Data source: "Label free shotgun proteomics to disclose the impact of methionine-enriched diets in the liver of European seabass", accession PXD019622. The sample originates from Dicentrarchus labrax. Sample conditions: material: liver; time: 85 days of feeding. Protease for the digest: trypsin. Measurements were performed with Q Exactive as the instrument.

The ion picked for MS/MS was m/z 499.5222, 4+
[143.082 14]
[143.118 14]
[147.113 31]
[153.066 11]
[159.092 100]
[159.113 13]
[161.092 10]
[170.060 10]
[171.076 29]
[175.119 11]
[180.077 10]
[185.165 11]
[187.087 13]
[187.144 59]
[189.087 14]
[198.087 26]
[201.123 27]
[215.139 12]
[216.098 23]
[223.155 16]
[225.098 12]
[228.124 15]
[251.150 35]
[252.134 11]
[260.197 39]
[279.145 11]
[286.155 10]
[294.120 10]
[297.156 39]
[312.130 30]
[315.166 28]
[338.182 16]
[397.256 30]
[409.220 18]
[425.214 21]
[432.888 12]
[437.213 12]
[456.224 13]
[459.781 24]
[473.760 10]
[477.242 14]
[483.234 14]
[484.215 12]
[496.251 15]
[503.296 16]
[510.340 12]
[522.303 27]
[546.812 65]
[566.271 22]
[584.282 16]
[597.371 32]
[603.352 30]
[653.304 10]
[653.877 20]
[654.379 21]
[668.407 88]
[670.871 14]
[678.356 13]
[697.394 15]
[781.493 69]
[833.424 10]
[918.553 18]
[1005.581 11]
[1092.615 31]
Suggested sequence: QSVWTSTISSHLASLHLK
Certainty: secure
PTMs: none; Molecular formula: C89H143N25O27; Bond coverage: 15 of 17; Organism: Dicentrarchus labrax; Residues whose order the peaks leave open: Q1-S2, W4-T5
Fragment assignments:
159.092: immonium W
668.407: y(6)
781.493: y(7)
546.812: y(10)++
187.144: int. TI-CO
297.156: b(3)-H2O
260.197: y(2)
251.150: int. HL
597.371: y(5)
147.113: y(1)
1092.615: y(10)
603.352: y(11)++
397.256: y(3)
312.130: int. SSH
171.076: int. TS-H2O
315.166: b(3)
201.123: int. IS
198.087: b(2)-H2O
459.781: y(8)++
216.098: b(2)
425.214: int. ISSH
654.379: y(12)++ 13C
653.877: y(12)++
409.220: int. SHLA
918.553: y(8)
338.182: int. SHL
584.282: b(5)-H2O
223.155: int. HL-CO
503.296: y(9)++
697.394: y(13)++
189.087: int. TS
483.234: b(4)-H2O
225.098: int. SH
215.139: int. TI
484.215: b(4)-NH3
510.340: y(4)
1005.581: y(9)
294.120: int. SSH-H2O
161.092: int. TS-CO
286.155: int. VW